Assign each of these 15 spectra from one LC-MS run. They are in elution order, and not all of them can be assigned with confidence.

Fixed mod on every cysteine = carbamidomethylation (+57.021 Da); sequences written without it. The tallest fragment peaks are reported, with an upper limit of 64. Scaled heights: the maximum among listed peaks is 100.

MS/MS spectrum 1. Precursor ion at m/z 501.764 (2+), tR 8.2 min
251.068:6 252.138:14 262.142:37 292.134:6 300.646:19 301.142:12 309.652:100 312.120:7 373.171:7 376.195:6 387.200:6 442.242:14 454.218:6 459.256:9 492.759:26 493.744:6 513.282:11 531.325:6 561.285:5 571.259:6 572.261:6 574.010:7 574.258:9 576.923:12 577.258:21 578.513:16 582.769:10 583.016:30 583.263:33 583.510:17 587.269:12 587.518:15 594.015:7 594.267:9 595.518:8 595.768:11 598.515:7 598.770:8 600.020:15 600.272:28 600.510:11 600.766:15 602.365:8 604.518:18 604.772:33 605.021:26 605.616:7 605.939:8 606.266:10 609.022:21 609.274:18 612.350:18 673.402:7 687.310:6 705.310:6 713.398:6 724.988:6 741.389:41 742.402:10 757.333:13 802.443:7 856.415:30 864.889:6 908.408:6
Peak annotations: [(262.14, "y2"), (373.17, "y3-H2O"), (442.24, "b4"), (492.76, "prec-H2O++"), (513.28, "b5"), (561.29, "y5"), (612.35, "b6"), (713.40, "a7"), (741.39, "b7"), (856.42, "b8")]
Peptide matches:
- ARVDAVEDK | 0.99
Mods: none | Measured neutral mass: 1001.513 Da

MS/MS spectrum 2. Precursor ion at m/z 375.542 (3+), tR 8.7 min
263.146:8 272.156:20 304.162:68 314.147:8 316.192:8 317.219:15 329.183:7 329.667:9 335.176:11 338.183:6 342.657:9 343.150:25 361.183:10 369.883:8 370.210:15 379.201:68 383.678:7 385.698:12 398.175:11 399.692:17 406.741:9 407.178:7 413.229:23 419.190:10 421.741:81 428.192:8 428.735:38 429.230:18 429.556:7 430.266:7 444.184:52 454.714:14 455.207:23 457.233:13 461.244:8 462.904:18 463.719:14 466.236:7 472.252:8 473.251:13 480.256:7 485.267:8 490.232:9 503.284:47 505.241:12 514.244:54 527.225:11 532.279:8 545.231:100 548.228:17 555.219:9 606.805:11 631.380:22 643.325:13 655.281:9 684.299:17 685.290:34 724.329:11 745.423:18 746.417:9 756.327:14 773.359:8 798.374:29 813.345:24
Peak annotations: [(335.18, "y6++"), (385.70, "y7++"), (461.24, "y4"), (532.28, "y5")]
Peptide matches:
- GVVVTHANATR | 0.90
Mods: none | Measured neutral mass: 1123.604 Da
Further peaks fit a co-eluting peptide: VTQLHEDER [z=3] - y2 304.16, b3 329.18, y3 419.19, y4 548.23, y5 685.29, y6 798.37

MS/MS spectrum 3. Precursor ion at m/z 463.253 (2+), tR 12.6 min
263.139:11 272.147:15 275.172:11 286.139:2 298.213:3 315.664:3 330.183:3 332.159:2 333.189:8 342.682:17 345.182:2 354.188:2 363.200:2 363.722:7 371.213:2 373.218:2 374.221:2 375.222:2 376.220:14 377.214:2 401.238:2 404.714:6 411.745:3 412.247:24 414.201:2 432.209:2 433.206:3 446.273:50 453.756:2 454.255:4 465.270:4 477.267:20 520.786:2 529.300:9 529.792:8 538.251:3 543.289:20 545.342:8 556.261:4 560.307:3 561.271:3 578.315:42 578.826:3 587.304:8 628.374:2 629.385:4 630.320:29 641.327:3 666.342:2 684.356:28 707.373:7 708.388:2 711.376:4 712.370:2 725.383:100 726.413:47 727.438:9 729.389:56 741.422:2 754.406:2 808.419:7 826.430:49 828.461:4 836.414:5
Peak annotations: [(275.17, "y3"), (330.18, "b3-H2O"), (354.19, "y7-H2O++"), (363.20, "y7++"), (376.22, "y4"), (404.71, "y8-H2O++"), (477.27, "y5"), (560.31, "y6-H2O"), (578.32, "y6"), (707.37, "y7-H2O"), (725.38, "y7"), (808.42, "y8-H2O"), (826.43, "y8")]
Peptide matches:
- VTFTTTGAK | 0.99
Mods: none | Measured neutral mass: 924.491 Da

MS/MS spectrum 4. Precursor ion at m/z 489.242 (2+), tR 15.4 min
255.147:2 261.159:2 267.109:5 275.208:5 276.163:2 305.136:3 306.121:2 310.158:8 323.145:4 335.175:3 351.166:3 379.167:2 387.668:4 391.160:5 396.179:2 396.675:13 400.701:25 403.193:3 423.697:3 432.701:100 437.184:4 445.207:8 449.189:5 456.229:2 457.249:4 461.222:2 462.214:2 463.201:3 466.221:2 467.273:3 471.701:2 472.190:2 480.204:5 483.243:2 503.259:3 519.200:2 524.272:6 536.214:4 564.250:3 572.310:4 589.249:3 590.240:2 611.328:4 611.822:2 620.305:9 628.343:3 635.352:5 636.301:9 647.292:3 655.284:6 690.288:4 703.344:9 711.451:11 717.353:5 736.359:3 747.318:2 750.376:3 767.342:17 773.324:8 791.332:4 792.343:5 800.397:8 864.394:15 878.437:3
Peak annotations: [(351.17, "y3"), (400.70, "y8-CH4SO++"), (423.70, "y8-H2O++"), (432.70, "y8++"), (636.30, "y6"), (703.34, "y7-CH4SO"), (767.34, "y7"), (800.40, "y8-CH4SO"), (864.39, "y8")]
Peptide matches:
- IPMGVEGM(+15.99)K | 0.80
- IPM(+15.99)GVEGMK | 0.15
Measured neutral mass: 976.469 Da

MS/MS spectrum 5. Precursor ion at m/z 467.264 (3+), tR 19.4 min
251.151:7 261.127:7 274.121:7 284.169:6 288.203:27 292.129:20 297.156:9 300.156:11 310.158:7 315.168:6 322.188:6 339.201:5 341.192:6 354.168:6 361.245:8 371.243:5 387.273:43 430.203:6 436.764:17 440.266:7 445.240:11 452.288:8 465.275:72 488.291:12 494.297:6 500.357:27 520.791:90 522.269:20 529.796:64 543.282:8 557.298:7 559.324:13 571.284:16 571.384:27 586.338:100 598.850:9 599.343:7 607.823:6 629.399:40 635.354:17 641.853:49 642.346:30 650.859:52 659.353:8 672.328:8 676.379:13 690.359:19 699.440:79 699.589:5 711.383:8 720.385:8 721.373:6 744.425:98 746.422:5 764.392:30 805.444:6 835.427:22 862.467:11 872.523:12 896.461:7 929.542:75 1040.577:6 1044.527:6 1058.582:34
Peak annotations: [(288.20, "y2"), (297.16, "int. EGK-H2O"), (315.17, "int. EGK"), (387.27, "y3"), (436.76, "y7++"), (465.28, "y8++"), (500.36, "y4"), (520.79, "y9-H2O++"), (529.80, "y9++"), (586.34, "y10++"), (629.40, "y5"), (641.85, "y11-H2O++"), (642.35, "y11-NH3++"), (650.86, "y11++"), (744.43, "y6"), (872.52, "y7"), (929.54, "y8"), (1040.58, "y9-H2O"), (1058.58, "y9")]
Peptide matches:
- VEIEGKDEIVLR | 0.99
Mods: none | Measured neutral mass: 1398.770 Da
Further peaks fit a co-eluting peptide: VAELFEAR [z=2] - b3 300.16, y4 522.27, y5 635.35, y6 764.39, y7 835.43

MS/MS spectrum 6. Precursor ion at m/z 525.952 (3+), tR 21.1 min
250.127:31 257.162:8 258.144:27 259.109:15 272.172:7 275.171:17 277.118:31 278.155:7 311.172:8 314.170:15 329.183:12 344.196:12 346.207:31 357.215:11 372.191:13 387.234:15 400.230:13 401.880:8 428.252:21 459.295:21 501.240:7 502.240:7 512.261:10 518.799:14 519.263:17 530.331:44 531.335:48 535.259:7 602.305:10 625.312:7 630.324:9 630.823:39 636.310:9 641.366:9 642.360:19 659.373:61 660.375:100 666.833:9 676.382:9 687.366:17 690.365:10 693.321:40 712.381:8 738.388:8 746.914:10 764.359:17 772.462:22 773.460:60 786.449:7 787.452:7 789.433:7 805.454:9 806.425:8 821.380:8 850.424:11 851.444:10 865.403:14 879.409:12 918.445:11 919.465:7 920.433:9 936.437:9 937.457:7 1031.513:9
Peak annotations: [(258.14, "b3"), (278.16, "y2"), (311.17, "b4-H2O"), (329.18, "b4"), (428.25, "b5"), (535.26, "y5"), (636.31, "y6"), (693.32, "y7"), (764.36, "y8"), (865.40, "y9"), (918.45, "y10-H2O"), (936.44, "y10"), (1031.51, "y11-H2O")]
Peptide matches:
- VASAVVIATAGTGAEMK | 0.99
Mods: none | Measured neutral mass: 1574.834 Da
Further peaks fit a co-eluting peptide: EFIEALAQK [z=2] - y2 275.17, b2 277.12, y3 346.21, y4 459.30, y5 530.33, y6 659.37

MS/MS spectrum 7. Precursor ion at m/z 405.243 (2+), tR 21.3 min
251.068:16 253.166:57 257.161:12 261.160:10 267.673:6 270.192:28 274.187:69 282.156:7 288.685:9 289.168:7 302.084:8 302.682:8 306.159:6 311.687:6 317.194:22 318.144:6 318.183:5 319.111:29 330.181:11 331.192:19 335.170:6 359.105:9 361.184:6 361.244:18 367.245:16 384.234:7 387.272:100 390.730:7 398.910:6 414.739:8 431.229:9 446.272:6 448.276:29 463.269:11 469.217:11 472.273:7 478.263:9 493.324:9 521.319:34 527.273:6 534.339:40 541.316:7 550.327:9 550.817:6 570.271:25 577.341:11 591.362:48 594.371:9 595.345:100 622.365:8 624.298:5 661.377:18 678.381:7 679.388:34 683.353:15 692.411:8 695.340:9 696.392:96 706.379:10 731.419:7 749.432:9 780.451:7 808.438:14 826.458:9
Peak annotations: [(289.17, "y5-H2O++"), (361.24, "y3"), (431.23, "b4-H2O"), (448.28, "y4"), (577.34, "y5-H2O"), (595.35, "y5"), (678.38, "y6-H2O"), (696.39, "y6")]
Peptide matches:
- LTFSLTK | 0.95
Mods: none | Measured neutral mass: 808.471 Da
Further peaks fit a co-eluting peptide: LRPPGTGFIVR [z=3] - b2 270.19, y2 274.19, b3 367.25, y3 387.27, b5 521.32, y4 534.34, y5 591.36, b6 622.37, b7 679.39, y6 692.41, y7 749.43, b8 826.46

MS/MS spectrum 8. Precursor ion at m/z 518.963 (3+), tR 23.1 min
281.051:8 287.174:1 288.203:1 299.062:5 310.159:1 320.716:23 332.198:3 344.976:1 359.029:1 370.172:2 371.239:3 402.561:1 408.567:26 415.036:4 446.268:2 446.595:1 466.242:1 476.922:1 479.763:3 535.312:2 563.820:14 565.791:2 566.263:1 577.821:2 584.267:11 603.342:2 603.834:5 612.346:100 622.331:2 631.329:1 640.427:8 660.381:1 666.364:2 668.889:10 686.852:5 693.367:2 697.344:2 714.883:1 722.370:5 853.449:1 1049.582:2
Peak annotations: [(320.72, "y5++"), (332.20, "b3"), (370.17, "int. PGSQ"), (371.24, "y3"), (408.57, "y11+++"), (535.31, "y9++"), (563.82, "y10++"), (584.27, "int. PGSQVD"), (603.34, "y11-H2O++"), (603.83, "y11-NH3++"), (612.35, "y11++"), (640.43, "y5"), (660.38, "y12-NH3++"), (668.89, "y12++")]
Peptide matches:
- AFLPGSQVDIRPVR | 0.90
Mods: none | Measured neutral mass: 1553.867 Da

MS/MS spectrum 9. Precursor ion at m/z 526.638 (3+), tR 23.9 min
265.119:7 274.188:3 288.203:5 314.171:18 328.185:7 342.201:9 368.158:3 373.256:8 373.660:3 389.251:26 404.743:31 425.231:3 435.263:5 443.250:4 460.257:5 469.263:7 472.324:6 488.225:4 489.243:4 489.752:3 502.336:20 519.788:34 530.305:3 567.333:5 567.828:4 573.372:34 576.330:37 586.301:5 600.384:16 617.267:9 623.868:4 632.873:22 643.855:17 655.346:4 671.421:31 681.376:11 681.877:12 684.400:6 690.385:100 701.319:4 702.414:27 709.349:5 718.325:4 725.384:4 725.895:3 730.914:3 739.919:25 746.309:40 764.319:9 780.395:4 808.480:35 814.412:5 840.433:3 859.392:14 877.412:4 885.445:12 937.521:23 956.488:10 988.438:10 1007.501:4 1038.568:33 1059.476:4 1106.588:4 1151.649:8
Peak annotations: [(274.19, "y2"), (314.17, "b3"), (328.19, "int. VDL"), (342.20, "int. DLL"), (368.16, "int. TEH"), (373.26, "y3"), (404.74, "y7++"), (443.25, "int. DLLT"), (460.26, "y8-H2O++"), (469.26, "y8++"), (472.32, "y4"), (519.79, "y9++"), (576.33, "y10++"), (600.38, "y5"), (623.87, "y11-H2O++"), (632.87, "y11++"), (643.86, "b12-H2O++"), (671.42, "y6"), (681.38, "y12-H2O++"), (681.88, "y12-NH3++"), (690.39, "y12++"), (730.91, "y13-H2O++"), (739.92, "y13++"), (808.48, "y7"), (937.52, "y8"), (1038.57, "y9"), (1106.59, "b10"), (1151.65, "y10")]
Peptide matches:
- VVDLLTEHAQVVVR | 0.99
Mods: none | Measured neutral mass: 1576.892 Da
Further peaks fit a co-eluting peptide: EYGREEIEAITLR [z=3] - y2 288.20, y3 389.25, y4 502.34, y5 573.37, y6 702.41, b6 764.32

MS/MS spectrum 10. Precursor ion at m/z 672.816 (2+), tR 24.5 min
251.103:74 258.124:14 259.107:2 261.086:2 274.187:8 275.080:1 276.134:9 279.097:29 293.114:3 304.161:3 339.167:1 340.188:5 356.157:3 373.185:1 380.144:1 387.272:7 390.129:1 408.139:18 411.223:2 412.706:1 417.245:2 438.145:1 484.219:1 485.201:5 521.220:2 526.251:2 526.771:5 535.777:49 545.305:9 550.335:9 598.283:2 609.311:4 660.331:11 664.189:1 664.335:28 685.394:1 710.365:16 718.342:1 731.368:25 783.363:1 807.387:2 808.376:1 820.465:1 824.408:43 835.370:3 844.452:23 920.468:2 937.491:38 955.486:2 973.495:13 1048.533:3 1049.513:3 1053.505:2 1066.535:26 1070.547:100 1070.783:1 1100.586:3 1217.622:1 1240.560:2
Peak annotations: [(251.10, "a2"), (261.09, "b2-H2O"), (274.19, "y2"), (275.08, "int. NC"), (279.10, "b2"), (293.11, "int. YE"), (380.14, "a3"), (387.27, "y3"), (390.13, "b3-H2O"), (408.14, "b3"), (412.71, "y6++"), (438.15, "int. NCY"), (521.22, "b4"), (550.34, "y4"), (710.37, "y5"), (807.39, "y6-NH3"), (824.41, "y6"), (920.47, "y7-NH3"), (937.49, "y7"), (1048.53, "y8-H2O"), (1049.51, "y8-NH3"), (1066.54, "y8")]
Peptide matches:
- DYELNCYLVR | 0.99
Mods: only the fixed ones | Measured neutral mass: 1343.617 Da
Further peaks fit a co-eluting peptide: QFPELADQLER [z=2] - b2 276.13, y2 304.16, b3 373.19, y3 417.25, y4 545.31, y5 660.33, y6 731.37, y7 844.45, y8 973.50, y9 1070.55, y10 1217.62

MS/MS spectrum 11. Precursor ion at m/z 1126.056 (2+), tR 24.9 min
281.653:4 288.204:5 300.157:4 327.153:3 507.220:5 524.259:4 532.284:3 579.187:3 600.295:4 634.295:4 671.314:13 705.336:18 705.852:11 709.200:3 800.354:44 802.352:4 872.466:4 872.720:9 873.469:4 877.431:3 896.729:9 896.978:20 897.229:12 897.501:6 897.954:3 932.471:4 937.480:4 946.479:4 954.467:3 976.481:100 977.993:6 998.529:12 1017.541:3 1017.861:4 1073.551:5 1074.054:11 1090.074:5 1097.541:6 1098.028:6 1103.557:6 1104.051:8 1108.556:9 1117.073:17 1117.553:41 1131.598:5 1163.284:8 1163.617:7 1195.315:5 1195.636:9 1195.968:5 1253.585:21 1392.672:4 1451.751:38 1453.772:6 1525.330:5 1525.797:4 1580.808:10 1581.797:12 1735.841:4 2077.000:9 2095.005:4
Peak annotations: [(300.16, "b3"), (507.22, "y4-NH3"), (600.30, "b7"), (671.31, "y5"), (705.34, "y11++"), (800.35, "y6"), (976.48, "y17++"), (998.53, "b10"), (1117.55, "prec-NH3++"), (1253.59, "y10"), (1392.67, "y11-NH3"), (1451.75, "b14"), (1580.81, "b15"), (1735.84, "y14-NH3"), (2077.00, "b19")]
Peptide matches:
- AIDAGATLERPIQDEFYGER | 0.90
Mods: none | Measured neutral mass: 2250.097 Da

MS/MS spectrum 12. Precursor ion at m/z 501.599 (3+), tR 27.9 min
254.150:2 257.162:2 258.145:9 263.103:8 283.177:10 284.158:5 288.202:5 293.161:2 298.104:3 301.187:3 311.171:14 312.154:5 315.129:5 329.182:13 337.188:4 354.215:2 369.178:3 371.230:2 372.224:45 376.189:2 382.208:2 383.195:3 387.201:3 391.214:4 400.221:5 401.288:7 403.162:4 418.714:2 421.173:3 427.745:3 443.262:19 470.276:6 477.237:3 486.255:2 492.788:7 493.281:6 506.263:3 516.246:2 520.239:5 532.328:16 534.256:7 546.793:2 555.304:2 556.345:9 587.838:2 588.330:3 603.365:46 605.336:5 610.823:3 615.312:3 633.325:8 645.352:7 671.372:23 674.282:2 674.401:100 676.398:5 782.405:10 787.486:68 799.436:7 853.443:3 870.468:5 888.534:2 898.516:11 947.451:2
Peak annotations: [(257.16, "y2-H2O"), (258.15, "y2-NH3"), (263.10, "b2"), (315.13, "int. AQD"), (354.22, "y3-H2O"), (371.23, "int. ITGV"), (372.22, "y3"), (376.19, "b3"), (391.21, "y7-H2O++"), (400.22, "y7++"), (443.26, "y4"), (477.24, "b4"), (506.26, "a5"), (516.25, "b5-H2O"), (534.26, "b5"), (555.30, "y11-H2O++"), (556.35, "y5"), (615.31, "b6-H2O"), (633.33, "b6"), (671.37, "y6"), (782.41, "y7-NH3"), (799.44, "y7"), (853.44, "y8-NH3"), (870.47, "y8"), (947.45, "b9")]
Peptide matches:
- FDITGVAQDLAPQK | 0.99
Mods: none | Measured neutral mass: 1501.775 Da
Further peaks fit a co-eluting peptide: NTLAAMLIR [z=2] - y2 288.20, b3 329.18, y3 401.29, y4 532.33, y5 603.37, y6 674.40, y7 787.49, y8 888.53

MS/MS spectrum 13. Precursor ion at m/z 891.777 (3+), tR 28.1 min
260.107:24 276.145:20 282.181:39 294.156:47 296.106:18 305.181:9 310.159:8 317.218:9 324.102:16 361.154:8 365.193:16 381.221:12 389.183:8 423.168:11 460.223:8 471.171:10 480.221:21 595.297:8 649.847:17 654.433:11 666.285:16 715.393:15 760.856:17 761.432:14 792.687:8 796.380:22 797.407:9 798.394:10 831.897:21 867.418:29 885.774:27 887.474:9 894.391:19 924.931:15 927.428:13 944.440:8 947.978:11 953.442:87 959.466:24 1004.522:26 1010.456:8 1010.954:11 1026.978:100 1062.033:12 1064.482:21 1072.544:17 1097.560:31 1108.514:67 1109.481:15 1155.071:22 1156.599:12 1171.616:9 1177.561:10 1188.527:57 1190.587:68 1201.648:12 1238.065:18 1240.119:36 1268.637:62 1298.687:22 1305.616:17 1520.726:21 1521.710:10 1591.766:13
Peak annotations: [(276.15, "b3-H2O"), (294.16, "b3"), (365.19, "b4"), (480.22, "b5"), (654.43, "y6"), (666.29, "b7"), (885.77, "prec-H2O+++"), (894.39, "b9"), (947.98, "y16++"), (1004.52, "y17++"), (1010.46, "b18++"), (1010.95, "b18++ M+1"), (1062.03, "y18++"), (1097.56, "y19++"), (1155.07, "y20++"), (1190.59, "y21++"), (1201.65, "y11"), (1240.12, "y22++"), (1268.64, "y23++")]
Peptide matches:
- HGVADADIDVYRCPGTYELPGLVR | 0.90
Mods: only the fixed ones | Measured neutral mass: 2672.309 Da
Further peaks fit a co-eluting peptide: VTVCYFGDAAASQGALHETFNMASK [z=3] - y3 305.18, b4 460.22, y8 927.43, y9 1064.48, y10 1177.56, y14 1520.73, y15 1591.77

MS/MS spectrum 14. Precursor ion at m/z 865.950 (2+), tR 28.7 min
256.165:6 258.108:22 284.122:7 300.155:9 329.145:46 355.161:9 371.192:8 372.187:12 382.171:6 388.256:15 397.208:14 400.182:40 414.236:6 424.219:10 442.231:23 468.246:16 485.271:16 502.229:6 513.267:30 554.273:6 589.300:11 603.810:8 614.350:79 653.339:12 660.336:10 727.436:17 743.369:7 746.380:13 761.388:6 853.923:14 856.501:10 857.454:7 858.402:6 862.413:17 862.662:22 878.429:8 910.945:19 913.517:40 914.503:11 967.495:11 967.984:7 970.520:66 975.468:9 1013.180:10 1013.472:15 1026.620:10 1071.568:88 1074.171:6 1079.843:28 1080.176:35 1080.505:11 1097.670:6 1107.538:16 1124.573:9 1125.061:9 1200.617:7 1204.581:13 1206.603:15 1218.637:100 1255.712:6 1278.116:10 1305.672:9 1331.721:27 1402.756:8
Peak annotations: [(258.11, "int. AAD"), (284.12, "int. PEG"), (300.16, "int. DAL"), (329.15, "b4"), (371.19, "int. ADAL"), (372.19, "a5"), (382.17, "b5-H2O"), (388.26, "y4"), (397.21, "int. GELP"), (400.18, "b5"), (468.25, "int. PEGLA"), (485.27, "a6"), (513.27, "b6"), (614.35, "y6"), (660.34, "b7"), (727.44, "y7"), (743.37, "b8-H2O"), (761.39, "b8"), (970.52, "y10"), (1071.57, "y11"), (1200.62, "y12-H2O"), (1218.64, "y12"), (1331.72, "y13"), (1402.76, "y14")]
Peptide matches:
- AAADALFTGGELPEGLAK | 0.90
Mods: none | Measured neutral mass: 1729.885 Da

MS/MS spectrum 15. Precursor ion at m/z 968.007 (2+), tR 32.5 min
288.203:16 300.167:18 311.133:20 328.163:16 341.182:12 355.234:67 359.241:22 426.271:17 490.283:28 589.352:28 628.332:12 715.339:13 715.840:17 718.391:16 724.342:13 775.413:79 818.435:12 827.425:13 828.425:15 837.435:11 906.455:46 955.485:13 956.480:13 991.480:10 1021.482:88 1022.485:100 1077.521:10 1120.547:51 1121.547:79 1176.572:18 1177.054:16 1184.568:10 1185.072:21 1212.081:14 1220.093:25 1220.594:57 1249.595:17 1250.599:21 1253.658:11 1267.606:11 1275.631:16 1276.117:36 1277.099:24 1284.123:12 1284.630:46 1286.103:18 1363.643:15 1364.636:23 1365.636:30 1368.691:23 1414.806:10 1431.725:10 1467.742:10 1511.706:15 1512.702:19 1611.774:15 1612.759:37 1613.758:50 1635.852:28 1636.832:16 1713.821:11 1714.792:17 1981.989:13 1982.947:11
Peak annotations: [(300.17, "b3"), (818.44, "y15++"), (1253.66, "y11"), (1368.69, "y12"), (1467.74, "y13"), (1635.85, "y15")]
Peptide matches:
- GKNPAVDSLSDIVYSELK | 0.60
Measured neutral mass: 1933.999 Da

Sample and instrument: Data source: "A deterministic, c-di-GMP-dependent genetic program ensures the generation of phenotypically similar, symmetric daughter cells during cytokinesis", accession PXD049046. Material from Myxococcus xanthus was analysed. The study asks how the diguanylate cyclase DmxA is recruited to the cell division site in Myxococcus xanthus and how its cytokinesis-timed c-di-GMP burst yields phenotypically similar daughter cells. Proximity labelling with miniTurbo-tagged baits (DmxA, FtsK) versus an sfGFP-miniTurbo control was used in cephalexin-treated cells to find divisome partners. The digesting enzyme was trypsin. MS2 spectra: HCD, acquired on Orbitrap Exploris 480.